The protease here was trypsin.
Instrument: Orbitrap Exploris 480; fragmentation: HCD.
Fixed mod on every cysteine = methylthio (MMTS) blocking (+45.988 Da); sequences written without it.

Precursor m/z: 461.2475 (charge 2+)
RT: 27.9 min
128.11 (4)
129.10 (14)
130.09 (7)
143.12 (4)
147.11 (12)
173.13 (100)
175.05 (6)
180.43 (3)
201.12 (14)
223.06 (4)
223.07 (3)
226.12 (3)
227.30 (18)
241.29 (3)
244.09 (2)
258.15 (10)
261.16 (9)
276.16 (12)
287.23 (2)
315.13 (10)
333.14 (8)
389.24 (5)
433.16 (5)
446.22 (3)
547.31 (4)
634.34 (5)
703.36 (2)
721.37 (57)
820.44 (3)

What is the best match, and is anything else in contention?
  TVSSSAIEK	0.99

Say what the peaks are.
y1 147.11
y2 276.16
y3 389.24
y5 547.31
y6 634.34
y7 721.37
y8 820.44
b2 201.12
y1-H2O 129.10
y1-NH3 130.09
y2-H2O 258.15
y7-H2O 703.36
a2 173.13
internal SSSA 333.14

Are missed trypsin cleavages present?
No site was missed.

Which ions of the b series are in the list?
b2.